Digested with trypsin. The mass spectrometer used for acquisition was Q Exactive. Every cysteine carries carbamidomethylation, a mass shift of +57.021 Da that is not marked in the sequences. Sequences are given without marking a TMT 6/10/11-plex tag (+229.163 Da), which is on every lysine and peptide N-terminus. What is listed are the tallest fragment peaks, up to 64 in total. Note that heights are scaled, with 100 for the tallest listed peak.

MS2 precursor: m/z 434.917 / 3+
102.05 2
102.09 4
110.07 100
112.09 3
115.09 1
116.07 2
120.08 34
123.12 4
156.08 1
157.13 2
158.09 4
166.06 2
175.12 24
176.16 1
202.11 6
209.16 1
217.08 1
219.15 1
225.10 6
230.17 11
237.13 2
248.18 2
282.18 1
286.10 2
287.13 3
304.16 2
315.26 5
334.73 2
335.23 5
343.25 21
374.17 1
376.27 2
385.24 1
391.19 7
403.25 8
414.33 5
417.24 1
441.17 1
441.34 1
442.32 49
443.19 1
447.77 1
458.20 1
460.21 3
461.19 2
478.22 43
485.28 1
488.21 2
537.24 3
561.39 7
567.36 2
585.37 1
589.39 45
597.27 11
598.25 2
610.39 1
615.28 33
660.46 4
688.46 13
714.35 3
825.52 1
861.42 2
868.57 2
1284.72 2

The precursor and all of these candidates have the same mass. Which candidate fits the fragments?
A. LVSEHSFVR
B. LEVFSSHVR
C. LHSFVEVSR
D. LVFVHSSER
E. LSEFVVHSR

Which one? D, LVFVHSSER. Matched fragment ions of the b and y series: 4 for A, 2 for B, 2 for C, 12 for D and 2 for E.

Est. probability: 0.99
Labelled peaks:
- 175.12: y1
- 304.16: y2
- 391.19: y3
- 478.22: y4
- 615.28: y5
- 714.35: y6
- 861.42: y7
- 343.25: b1
- 442.32: b2
- 589.39: b3
- 688.46: b4
- 825.52: b5
- 158.09: y1-NH3
- 287.13: y2-NH3
- 374.17: y3-NH3
- 460.21: y4-H2O
- 461.19: y4-NH3
- 597.27: y5-H2O
- 598.25: y5-NH3
- 447.77: b6-H2O++
- 315.26: a1
- 414.33: a2
- 561.39: a3
- 660.46: a4
- 217.08: internal-SE
- 225.10: internal-HS
- 237.13: internal-VH
- 441.17: internal-HSSE
- 102.05: Imm-E
- 110.07: Imm-H
- 112.09: Imm-R-NH3
- 120.08: Imm-F
- 230.17: whole tag